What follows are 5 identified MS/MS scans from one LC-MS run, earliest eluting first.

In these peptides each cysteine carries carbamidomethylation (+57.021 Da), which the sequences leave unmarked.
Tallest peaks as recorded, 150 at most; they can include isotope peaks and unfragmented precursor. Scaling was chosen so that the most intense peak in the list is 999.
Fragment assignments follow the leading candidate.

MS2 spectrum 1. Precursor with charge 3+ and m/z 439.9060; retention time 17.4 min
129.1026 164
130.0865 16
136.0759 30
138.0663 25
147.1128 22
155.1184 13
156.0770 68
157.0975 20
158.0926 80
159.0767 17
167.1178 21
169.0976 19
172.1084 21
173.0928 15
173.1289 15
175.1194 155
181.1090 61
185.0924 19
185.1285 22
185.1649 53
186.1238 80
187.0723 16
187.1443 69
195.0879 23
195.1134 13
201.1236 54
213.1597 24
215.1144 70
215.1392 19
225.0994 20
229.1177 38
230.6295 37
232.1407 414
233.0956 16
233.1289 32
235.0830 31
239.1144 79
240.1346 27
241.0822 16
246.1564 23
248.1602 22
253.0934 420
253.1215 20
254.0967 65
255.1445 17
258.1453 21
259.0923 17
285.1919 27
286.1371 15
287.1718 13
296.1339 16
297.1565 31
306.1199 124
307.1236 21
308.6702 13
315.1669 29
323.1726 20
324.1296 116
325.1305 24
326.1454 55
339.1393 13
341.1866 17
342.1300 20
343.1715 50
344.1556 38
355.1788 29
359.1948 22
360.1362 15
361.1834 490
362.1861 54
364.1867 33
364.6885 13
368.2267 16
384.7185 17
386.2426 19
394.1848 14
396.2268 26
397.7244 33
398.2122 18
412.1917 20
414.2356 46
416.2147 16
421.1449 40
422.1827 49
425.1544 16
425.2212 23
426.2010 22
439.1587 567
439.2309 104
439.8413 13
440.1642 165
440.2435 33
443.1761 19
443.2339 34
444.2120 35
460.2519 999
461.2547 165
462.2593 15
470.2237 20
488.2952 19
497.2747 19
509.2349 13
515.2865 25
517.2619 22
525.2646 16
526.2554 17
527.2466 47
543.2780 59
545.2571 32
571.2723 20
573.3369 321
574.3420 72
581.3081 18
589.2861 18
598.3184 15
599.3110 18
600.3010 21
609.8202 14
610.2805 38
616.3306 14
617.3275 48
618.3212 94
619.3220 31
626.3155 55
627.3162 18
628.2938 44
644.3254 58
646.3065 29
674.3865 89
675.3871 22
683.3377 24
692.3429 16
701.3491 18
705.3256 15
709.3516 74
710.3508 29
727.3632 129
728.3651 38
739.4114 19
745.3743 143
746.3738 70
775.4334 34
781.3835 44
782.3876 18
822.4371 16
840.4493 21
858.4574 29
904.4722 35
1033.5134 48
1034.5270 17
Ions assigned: 175.1194 -> y1 +R, 232.1407 -> y2 +G, 361.1834 -> y3 +E, 460.2519 -> y4 +V, 230.6295 -> y4^2, 573.3369 -> y5 +I, 287.1718 -> y5^2, 674.3865 -> y6 +T, 775.4334 -> y7 +T, 904.4722 -> y8 +E, 1033.5134 -> y9 +E, 517.2619 -> y9^2, 581.3081 -> y10^2 +K, 609.8202 -> y11^2 +G, 157.0975 -> b2 +VG, 285.1919 -> b3 +K, 414.2356 -> b4 +E, 543.2780 -> b5 +E, 644.3254 -> b6 +T, 745.3743 -> b7 +T, 858.4574 -> b8 +I, 158.0926 -> y1-NH3, 215.1144 -> y2-NH3, 343.1715 -> y3-H2O, 344.1556 -> y3-NH3, 396.2268 -> b4-H2O, 525.2646 -> b5-H2O, 526.2554 -> b5-NH3, 626.3155 -> b6-H2O, 727.3632 -> b7-H2O, 364.1867 -> b7-H2O^2, 840.4493 -> b8-H2O, 129.1026 -> a2, 386.2426 -> a4, 515.2865 -> a5, 616.3306 -> a6, 159.0767 -> int EG-CO, 185.1649 -> int IV-CO, 186.1238 -> int GK, 187.0723 -> int EG, 187.1443 -> int TI-CO, 201.1236 -> int VE-CO, 213.1597 -> int IV, 215.1392 -> int TI, 229.1177 -> int VE, 240.1346 -> int KE-H2O, 241.0822 -> int EE-H2O, 258.1453 -> int KE, 259.0923 -> int EE, 297.1565 -> int GKE-H2O, 315.1669 -> int GKE, 444.2120 -> int GKEE, 362.1861 -> y3 isotope, 364.6885 -> b7-H2O^2 isotope, 461.2547 -> y4 isotope, 462.2593 -> y4 2nd isotope, 574.3420 -> y5 isotope, 627.3162 -> b6-H2O isotope, 675.3871 -> y6 isotope, 728.3651 -> b7-H2O isotope, 746.3738 -> b7 isotope
Interpretation: VGKEETTIVEGR - 0.99
Intensity explained: 57%

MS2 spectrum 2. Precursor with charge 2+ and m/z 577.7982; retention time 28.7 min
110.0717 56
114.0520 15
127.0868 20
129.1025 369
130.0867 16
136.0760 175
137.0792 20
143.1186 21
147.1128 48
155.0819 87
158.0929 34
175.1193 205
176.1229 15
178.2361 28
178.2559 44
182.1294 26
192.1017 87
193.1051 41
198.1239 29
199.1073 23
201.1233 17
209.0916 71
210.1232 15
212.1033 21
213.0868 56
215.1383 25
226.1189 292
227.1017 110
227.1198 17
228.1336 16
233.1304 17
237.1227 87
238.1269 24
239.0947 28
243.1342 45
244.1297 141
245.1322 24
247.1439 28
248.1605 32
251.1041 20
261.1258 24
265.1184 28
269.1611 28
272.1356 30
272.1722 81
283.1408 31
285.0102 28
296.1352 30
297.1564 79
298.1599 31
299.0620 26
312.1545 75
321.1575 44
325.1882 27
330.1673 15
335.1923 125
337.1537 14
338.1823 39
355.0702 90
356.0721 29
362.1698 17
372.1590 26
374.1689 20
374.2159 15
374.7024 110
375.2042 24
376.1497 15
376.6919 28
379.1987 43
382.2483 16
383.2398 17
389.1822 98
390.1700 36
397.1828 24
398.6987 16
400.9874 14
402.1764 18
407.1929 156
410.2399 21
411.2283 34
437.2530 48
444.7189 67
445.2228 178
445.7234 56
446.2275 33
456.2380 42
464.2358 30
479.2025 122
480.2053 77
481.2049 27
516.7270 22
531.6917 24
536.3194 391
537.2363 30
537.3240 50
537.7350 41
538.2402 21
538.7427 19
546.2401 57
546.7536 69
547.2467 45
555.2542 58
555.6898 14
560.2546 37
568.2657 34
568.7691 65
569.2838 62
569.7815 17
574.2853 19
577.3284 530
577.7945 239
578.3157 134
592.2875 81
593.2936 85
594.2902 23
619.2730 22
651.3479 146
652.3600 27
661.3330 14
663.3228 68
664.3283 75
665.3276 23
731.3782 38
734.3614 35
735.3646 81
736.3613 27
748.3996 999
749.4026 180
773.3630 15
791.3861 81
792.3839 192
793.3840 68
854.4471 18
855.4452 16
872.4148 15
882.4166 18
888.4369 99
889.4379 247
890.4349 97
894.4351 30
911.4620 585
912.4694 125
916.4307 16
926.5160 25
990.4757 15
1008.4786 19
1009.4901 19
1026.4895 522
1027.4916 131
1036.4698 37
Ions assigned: 175.1193 -> y1 +R, 338.1823 -> y2 +Y, 437.2530 -> y3 +V, 536.3194 -> y4 +V, 651.3479 -> y5 +D, 748.3996 -> y6 +P, 374.7024 -> y6^2, 911.4620 -> y7 +Y, 456.2380 -> y7^2, 1026.4895 -> y8 +D, 244.1297 -> b2 +KD, 407.1929 -> b3 +Y, 619.2730 -> b5 +PD, 158.0929 -> y1-NH3, 321.1575 -> y2-NH3, 731.3782 -> y6-NH3, 894.4351 -> y7-NH3, 1008.4786 -> y8-H2O, 226.1189 -> b2-H2O, 227.1017 -> b2-NH3, 389.1822 -> b3-H2O, 390.1700 -> b3-NH3, 379.1987 -> a3, 569.2838 -> precursor-NH3^2, 577.7945 -> precursor^2, 213.0868 -> int PD, 233.1304 -> int YP-CO, 261.1258 -> int YP, 312.1545 -> int PDV, 376.1497 -> int DYP, 574.2853 -> int PDVVY, 136.0760 -> immonium Y, 137.0792 -> immonium Y isotope, 176.1229 -> y1 isotope, 227.1198 -> b2-H2O isotope, 245.1322 -> b2 isotope, 375.2042 -> y6^2 isotope, 537.3240 -> y4 isotope, 569.7815 -> precursor-NH3^2 isotope, 749.4026 -> y6 isotope, 912.4694 -> y7 isotope, 1009.4901 -> y8-H2O isotope, 1027.4916 -> y8 isotope
Interpretation: KDYPDVVYR - 0.99
Intensity explained: 49%
Probably co-isolated: YTPGAALGSCR, charge 2, m/z 576.78; its peaks: 265.1184 -> b2, 362.1698 -> b3, 479.2025 -> y4, 592.2875 -> y5, 663.3228 -> y6, 734.3614 -> y7, 791.3861 -> y8, 888.4369 -> y9

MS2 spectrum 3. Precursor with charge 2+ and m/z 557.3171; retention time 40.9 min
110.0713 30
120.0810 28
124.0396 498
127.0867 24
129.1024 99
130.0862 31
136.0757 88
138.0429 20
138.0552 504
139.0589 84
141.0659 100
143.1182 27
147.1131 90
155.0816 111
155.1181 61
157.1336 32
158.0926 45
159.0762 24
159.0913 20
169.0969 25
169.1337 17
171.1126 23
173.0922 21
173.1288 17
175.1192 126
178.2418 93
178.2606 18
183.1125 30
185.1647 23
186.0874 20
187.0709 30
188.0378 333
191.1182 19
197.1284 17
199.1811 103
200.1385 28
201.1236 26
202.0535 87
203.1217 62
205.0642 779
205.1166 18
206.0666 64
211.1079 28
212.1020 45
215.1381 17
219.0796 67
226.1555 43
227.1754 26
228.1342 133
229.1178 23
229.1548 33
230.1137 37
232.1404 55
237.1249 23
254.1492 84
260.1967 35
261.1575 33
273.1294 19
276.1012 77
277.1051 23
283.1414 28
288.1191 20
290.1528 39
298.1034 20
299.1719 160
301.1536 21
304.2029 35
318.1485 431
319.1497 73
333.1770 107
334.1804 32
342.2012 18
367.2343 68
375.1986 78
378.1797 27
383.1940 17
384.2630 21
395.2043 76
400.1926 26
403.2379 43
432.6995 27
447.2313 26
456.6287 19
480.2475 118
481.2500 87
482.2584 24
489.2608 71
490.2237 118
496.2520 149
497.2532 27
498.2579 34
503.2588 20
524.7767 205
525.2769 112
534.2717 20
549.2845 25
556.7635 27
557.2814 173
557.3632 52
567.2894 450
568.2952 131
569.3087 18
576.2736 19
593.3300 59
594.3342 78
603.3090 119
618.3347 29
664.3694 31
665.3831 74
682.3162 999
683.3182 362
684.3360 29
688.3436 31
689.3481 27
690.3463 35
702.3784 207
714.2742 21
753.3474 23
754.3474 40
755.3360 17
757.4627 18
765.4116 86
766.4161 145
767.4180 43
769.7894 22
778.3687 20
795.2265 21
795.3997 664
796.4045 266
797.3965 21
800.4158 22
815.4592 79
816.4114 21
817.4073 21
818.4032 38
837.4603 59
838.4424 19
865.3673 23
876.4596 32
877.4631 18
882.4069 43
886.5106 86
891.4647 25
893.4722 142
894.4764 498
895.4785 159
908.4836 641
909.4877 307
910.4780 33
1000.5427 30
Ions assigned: 147.1131 -> y1 +K, 261.1575 -> y3 +GG, 375.1986 -> y4 +N, 490.2237 -> y5 +D, 603.3090 -> y6 +L, 702.3784 -> y7 +V, 815.4592 -> y8 +I, 1000.5427 -> y10 +NA, 228.1342 -> b2 +IN, 299.1719 -> b3 +A, 129.1024 -> y1-H2O, 130.0862 -> y1-NH3, 211.1079 -> b2-NH3, 893.4722 -> b9-NH3, 200.1385 -> a2
Interpretation: INAIVLDNGGK - 0.90
Intensity explained: 10%
Probably co-isolated: GM(+15.99)LIDATYGR, charge 2, m/z 556.78; its peaks: 175.1192 -> y1, 205.0642 -> b2, 232.1404 -> y2, 318.1485 -> b3, 395.2043 -> y3, 496.2520 -> y4, 567.2894 -> y5, 682.3162 -> y6, 795.3997 -> y7, 908.4836 -> y8

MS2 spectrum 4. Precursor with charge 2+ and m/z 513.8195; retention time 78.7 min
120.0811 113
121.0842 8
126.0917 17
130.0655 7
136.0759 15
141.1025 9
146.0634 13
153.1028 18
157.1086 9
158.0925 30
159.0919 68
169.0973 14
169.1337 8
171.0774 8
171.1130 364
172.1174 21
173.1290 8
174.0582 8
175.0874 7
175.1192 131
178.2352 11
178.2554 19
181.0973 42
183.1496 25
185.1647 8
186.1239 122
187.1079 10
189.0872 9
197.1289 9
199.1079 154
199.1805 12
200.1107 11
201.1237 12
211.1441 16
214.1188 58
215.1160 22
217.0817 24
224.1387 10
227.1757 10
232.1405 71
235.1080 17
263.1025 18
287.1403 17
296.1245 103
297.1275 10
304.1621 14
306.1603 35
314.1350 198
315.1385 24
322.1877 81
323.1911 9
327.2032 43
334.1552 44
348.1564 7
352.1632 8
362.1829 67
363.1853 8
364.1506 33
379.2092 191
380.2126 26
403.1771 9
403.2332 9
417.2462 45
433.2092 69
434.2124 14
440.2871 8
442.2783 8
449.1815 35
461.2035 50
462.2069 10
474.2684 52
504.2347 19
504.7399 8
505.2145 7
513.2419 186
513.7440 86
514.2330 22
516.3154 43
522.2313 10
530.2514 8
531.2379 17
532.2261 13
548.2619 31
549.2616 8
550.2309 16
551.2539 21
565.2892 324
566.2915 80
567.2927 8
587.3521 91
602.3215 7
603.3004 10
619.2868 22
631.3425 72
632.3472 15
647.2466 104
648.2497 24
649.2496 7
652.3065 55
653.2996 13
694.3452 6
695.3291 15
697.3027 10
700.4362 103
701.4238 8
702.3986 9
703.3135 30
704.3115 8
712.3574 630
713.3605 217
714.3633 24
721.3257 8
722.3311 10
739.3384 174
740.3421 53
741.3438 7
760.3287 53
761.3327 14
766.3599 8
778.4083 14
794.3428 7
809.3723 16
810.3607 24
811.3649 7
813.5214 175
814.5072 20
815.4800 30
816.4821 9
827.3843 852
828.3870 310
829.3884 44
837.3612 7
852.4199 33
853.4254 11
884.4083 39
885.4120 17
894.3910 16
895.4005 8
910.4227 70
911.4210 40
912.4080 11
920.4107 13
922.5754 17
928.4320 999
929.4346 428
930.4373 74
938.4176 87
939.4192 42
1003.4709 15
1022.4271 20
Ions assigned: 175.1192 -> y1 +R, 403.2332 -> y3 +LD, 474.2684 -> y4 +A, 587.3521 -> y5 +I, 700.4362 -> y6 +L, 813.5214 -> y7 +L, 214.1188 -> b2 +NV, 327.2032 -> b3 +L, 440.2871 -> b4 +L, 157.1086 -> y1-H2O, 158.0925 -> y1-NH3, 186.1239 -> a2
Interpretation: NVLLIALDR - 0.90
Intensity explained: 9%

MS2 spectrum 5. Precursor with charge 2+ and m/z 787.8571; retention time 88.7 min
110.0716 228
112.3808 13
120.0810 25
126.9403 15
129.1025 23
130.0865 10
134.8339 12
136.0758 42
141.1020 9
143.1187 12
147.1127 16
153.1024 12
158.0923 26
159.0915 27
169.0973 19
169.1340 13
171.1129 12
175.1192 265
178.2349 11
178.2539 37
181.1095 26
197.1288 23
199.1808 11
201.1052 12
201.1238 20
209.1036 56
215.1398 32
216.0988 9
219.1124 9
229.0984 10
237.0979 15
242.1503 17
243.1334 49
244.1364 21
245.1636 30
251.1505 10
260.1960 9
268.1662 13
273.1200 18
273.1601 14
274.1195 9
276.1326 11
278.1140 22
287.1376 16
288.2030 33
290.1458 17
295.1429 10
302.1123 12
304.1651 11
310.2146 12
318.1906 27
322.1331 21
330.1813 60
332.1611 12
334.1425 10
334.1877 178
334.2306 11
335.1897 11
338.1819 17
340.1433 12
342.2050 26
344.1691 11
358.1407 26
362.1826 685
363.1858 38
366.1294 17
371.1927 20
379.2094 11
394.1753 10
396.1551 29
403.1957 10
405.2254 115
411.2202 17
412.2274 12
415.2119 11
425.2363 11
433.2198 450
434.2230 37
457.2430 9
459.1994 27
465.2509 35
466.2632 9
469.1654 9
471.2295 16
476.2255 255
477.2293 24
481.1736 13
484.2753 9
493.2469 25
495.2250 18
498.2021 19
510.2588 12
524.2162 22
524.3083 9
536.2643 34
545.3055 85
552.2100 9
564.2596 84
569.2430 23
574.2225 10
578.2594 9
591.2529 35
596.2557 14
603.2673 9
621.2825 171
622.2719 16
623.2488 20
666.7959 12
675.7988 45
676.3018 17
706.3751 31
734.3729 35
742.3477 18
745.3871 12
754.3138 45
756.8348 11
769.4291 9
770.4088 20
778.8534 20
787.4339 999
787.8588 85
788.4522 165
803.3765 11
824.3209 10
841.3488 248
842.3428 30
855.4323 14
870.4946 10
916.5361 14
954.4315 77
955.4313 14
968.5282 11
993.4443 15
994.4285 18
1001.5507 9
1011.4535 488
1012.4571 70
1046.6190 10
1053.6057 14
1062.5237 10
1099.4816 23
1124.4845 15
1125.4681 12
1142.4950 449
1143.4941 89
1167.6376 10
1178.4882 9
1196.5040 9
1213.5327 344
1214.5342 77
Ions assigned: 175.1192 -> y1 +R, 290.1458 -> y2 +D, 476.2255 -> y3 +W, 591.2529 -> y4 +D, 754.3138 -> y5 +Y, 841.3488 -> y6 +S, 954.4315 -> y7 +I, 1011.4535 -> y8 +G, 1142.4950 -> y9 +M, 1213.5327 -> y10 +A, 675.7988 -> y11^2 +H, 362.1826 -> b3 +(-17.03)-QLH, 433.2198 -> b4 +A, 564.2596 -> b5 +M, 621.2825 -> b6 +G, 734.3729 -> b7 +I, 1099.4816 -> b10 +SYD, 158.0923 -> y1-NH3, 273.1200 -> y2-NH3, 459.1994 -> y3-NH3, 574.2225 -> y4-NH3, 824.3209 -> y6-NH3, 993.4443 -> y8-H2O, 994.4285 -> y8-NH3, 1124.4845 -> y9-H2O, 1125.4681 -> y9-NH3, 1196.5040 -> y10-NH3, 666.7959 -> y11-H2O^2, 344.1691 -> b3-H2O, 415.2119 -> b4-H2O, 603.2673 -> b6-H2O, 197.1288 -> a2, 334.1877 -> a3, 405.2254 -> a4, 536.2643 -> a5, 706.3751 -> a7, 778.8534 -> precursor-H2O^2, 787.8588 -> precursor^2, 143.1187 -> int GI-CO, 171.1129 -> int GI, 181.1095 -> int HA-CO, 201.1238 -> int IS, 209.1036 -> int HA, 251.1505 -> int LH, 274.1195 -> int DW-CO, 302.1123 -> int DW, 340.1433 -> int HAM, 366.1294 -> int SYD, 552.2100 -> int SYDW, 110.0716 -> immonium H, 136.0758 -> immonium Y, 159.0915 -> immonium W, 335.1897 -> a3 isotope, 363.1858 -> b3 isotope, 434.2230 -> b4 isotope, 477.2293 -> y3 isotope, 676.3018 -> y11^2 isotope, 955.4313 -> y7 isotope, 1012.4571 -> y8 isotope, 1143.4941 -> y9 isotope, 1214.5342 -> y10 isotope
Interpretation: (-17.03)-QLHAMGISYDWDR - 0.99
Intensity explained: 66%

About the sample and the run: The specimen is from Moorella thermoacetica ATCC 39073. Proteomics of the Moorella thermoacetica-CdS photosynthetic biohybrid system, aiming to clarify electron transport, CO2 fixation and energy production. The sample: strain: ATCC 39073. Enzyme used for proteolysis: trypsin. Acquisition: HCD on Orbitrap Fusion Lumos.